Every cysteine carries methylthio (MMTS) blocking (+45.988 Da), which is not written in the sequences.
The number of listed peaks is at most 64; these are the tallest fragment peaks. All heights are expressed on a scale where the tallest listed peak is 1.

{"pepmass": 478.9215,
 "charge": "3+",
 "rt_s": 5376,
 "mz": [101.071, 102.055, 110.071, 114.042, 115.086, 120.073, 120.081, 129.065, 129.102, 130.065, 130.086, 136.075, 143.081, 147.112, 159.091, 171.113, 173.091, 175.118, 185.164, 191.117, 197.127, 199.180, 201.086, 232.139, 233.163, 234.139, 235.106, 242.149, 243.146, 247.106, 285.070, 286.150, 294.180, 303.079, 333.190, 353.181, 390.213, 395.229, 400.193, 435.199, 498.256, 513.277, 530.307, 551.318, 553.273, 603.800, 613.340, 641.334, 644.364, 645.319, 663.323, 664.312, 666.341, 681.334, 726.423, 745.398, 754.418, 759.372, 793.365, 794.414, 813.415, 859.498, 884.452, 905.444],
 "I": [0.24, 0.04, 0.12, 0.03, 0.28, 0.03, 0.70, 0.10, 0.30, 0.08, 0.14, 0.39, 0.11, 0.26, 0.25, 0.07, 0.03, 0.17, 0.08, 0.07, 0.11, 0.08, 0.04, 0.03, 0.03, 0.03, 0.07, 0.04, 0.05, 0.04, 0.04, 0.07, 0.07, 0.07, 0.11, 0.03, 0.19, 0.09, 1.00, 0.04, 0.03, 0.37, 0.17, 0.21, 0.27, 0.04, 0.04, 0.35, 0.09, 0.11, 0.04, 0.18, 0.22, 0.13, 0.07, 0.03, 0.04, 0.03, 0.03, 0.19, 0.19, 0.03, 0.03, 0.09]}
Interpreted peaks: 147.112 y1, 333.190 y2, 390.213 y3, 553.273 y4, 681.334 y5, 794.414 y6, 400.193 b4, 513.277 b5, 641.334 b6, 754.418 b7, 129.102 y1-H2O, 130.086 y1-NH3, 664.312 y5-NH3, 905.444 y7-NH3, 613.340 a6, 726.423 a7, 129.065 int. AG, 242.149 int. IQ, 101.071 Imm-Q, 136.075 Imm-Y, 159.091 Imm-W
First choice: RAGDIQLQYGWK, very strong
Chemical formula: C65H99N19O18
Backbone bonds with an ion: 8 of 11
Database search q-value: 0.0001
Source protein: DNA-directed RNA polymerase II subunit RPB1 (RPO21, P04050)
Residues the ladder does not order: R1-D4

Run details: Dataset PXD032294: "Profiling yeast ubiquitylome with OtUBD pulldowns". Taxonomy: Saccharomyces cerevisiae. Conditions of this sample: material: whole cell lysate, affinity pulldown eluate; medium: YPD; time: mid-exponential phase. The protein sample was treated with trypsin for digestion. These spectra were measured on Q Exactive.